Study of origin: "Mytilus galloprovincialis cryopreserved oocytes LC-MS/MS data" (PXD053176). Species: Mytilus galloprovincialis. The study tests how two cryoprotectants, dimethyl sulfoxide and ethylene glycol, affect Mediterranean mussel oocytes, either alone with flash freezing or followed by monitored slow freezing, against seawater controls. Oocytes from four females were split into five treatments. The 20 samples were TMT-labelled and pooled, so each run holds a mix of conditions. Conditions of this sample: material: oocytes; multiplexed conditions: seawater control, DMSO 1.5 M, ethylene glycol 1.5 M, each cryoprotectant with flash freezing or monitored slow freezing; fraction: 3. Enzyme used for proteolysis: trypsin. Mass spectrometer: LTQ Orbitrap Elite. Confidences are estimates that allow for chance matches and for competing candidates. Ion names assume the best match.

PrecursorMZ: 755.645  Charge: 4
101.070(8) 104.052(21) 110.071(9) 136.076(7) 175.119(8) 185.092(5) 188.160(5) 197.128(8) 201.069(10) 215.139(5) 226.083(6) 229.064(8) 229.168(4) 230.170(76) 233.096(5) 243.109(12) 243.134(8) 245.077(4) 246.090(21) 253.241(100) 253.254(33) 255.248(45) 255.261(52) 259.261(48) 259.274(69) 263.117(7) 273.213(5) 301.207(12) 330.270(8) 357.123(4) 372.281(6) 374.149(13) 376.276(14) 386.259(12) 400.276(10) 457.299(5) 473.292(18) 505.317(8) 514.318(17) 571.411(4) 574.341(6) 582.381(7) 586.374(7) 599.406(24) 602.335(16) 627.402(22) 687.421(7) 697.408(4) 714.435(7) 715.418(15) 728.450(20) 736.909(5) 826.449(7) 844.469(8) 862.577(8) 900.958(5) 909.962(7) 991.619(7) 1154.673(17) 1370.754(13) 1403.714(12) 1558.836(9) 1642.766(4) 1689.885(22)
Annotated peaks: 376.276 = y_1 +K[TMT6plex] | 505.317 = y_2 +E | 862.577 = y_3 +K[TMT6plex] | 991.619 = y_4 +E | 1154.673 = y_5 +Y | 1370.754 = y_7 +SE | 1558.836 = y_9 +ST | 1689.885 = y_10 +M | 909.962 = y_11(2+) +E | 246.090 = b_2 +MN | 374.149 = b_3 +Q | 900.958 = y_11-H2O(2+) | 229.064 = b_2-NH3 | 357.123 = b_3-NH3 | 101.070 = imm. Q | 104.052 = imm. M | 136.076 = imm. Y | 230.170 = tag ion
Call: MNQIK[TMT6plex]DEIEMSTSEYEK[TMT6plex]EK[TMT6plex]
Match probability: 0.99
Modified residues: a TMT 6/10/11-plex tag on K5, a TMT 6/10/11-plex tag on K17 and a TMT 6/10/11-plex tag on K19; Backbone bonds with an ion: 11 of 18; Protein match: Chaperonin GroEL (MGAL_10B065034, A0A8B6GSX9); Protein positions: 369-387; Protein's organism: Mytilus galloprovincialis; Observed mass: 3018.551 Da